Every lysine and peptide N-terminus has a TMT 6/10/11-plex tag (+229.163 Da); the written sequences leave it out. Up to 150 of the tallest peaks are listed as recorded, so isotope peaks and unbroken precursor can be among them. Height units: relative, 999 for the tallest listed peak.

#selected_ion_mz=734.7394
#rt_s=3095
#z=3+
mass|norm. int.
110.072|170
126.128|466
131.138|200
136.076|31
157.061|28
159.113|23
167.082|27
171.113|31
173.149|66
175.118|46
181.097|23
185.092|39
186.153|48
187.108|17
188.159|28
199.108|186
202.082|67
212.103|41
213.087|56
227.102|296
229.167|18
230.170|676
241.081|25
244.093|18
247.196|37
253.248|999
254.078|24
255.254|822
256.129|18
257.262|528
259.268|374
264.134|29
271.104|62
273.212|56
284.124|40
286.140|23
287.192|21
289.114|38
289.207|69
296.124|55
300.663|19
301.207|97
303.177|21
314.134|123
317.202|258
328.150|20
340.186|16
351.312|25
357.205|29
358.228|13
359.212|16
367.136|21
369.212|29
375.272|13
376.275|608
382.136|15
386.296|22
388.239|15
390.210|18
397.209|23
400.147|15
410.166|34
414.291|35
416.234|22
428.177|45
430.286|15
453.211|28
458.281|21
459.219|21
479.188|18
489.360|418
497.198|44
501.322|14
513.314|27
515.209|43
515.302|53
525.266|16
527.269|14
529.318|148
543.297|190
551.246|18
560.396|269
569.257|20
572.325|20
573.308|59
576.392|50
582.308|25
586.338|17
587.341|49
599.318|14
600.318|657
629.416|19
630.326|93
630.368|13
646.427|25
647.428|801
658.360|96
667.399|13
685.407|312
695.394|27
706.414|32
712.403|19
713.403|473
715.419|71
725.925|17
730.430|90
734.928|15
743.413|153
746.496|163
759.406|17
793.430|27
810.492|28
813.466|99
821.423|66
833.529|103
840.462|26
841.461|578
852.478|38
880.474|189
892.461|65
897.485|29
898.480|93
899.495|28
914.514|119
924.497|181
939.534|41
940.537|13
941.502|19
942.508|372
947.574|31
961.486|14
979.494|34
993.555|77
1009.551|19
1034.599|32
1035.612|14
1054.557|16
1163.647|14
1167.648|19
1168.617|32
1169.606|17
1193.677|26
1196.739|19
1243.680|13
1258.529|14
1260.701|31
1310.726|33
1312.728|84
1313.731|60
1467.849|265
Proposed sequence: SPEGLQTPESNSVSALK - 0.99
Modified residues: only the fixed ones | Molecular formula: C89[13C]8H162N22[15N]2O33 | Explained intensity: 52% | Bonds covered: 15 of 16 | Source protein: DUF3700 domain-containing protein (KIW84_065526, A0A9D5AAI0) | Protein positions: 12-28 | Precursor neutral mass: 2201.196 Da | Stretches of unproven order: P2-E3
Assigned peaks: 126.128 is tag reporter | 131.138 is tag reporter | 230.170 is intact tag | 271.104 is int(SNS-18) | 284.124 is int(PEG) | 289.114 is int(SNS) | 289.207 is a1 | 296.124 is int(PES-18) | 314.134 is int(PES) | 317.202 is b1 | 328.150 is int(TPE) | 376.275 is y1 | 397.209 is int(PEGL) | 428.177 is int(PESN) | 489.360 is y2 | 515.209 is int(PESNS) | 515.302 is a3 | 525.266 is int(PEGLQ) | 543.297 is b3 | 560.396 is y3 | 572.325 is a4 | 582.308 is b4-18 | 600.318 is b4 | 629.416 is y4-18 | 647.428 is y4 | 685.407 is a5 | 695.394 is b5-18 | 713.403 is b5 | 746.496 is y5 | 793.430 is y13-17^2+ | 813.466 is a6 | 833.529 is y6 | 841.461 is b6 | 914.514 is a7 | 924.497 is b7-18 | 942.508 is b7 | 947.574 is y7 | 1034.599 is y8 | 1035.612 is y8 isotope | 1163.647 is y9 | 1243.680 is y10-17 | 1260.701 is y10
Probable second peptide in the scan: AIDEYASLK/2 at m/z 734.43, with 414.291 is b2 | 529.318 is b3 | 576.392 is y3 | 658.360 is b4 | 810.492 is y5 | 821.423 is b5 | 892.461 is b6 | 939.534 is y6 | 979.494 is b7 | 1054.557 is y7 | 1167.648 is y8

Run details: The analysed material came from Lathyrus oleraceus subsp. oleraceus. Sample conditions: material: seed protein isolate. Proteins were proteolysed with trypsin. The data come from Q Exactive.